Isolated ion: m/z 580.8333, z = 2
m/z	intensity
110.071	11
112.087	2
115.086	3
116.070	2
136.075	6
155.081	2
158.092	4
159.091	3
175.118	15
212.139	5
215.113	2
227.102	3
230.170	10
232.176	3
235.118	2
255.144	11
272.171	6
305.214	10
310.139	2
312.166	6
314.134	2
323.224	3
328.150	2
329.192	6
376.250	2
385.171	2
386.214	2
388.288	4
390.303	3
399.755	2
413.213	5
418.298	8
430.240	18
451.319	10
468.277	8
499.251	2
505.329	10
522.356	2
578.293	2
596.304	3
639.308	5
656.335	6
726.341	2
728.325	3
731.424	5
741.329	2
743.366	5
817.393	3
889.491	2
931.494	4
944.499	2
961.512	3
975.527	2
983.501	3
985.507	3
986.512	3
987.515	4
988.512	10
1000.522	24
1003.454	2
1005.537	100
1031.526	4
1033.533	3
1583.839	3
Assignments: y1 175.118, y2 272.171, y3 329.192, y4 430.240, y6 656.335, y7 743.366, b1 418.298, b2 505.329, b4 731.424, b6 889.491, y1-17 158.092, y2-17 255.144, y3-17 312.166, y4-17 413.213, y6-17 639.308, y7-17 726.341, a1 390.303, int(PET-18) 310.139, int(SPE) 314.134, int(PET) 328.150, int(PETG) 385.171, imm(R-17) 112.087, cleaved tag 305.214
Top hit: [TMTpro]-LSPETGPR, 99%
Protein: Plexin-A1 (Plxna1, P70206)
Position in protein: 867-874
Measured neutral mass: 1159.652 Da
Order not fixed by the main ion series: P3-E4

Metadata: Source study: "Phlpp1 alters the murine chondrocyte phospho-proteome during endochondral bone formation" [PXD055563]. Sample origin: Mus musculus. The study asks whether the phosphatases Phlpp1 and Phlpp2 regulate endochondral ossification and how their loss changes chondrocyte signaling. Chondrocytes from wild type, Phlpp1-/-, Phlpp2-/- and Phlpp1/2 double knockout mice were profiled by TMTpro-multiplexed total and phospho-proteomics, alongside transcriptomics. The sample: material: chondrocytes; extract: total protein (unenriched); fraction: 12. Digestion protease: trypsin. Mass spectrometer: Orbitrap Fusion Lumos.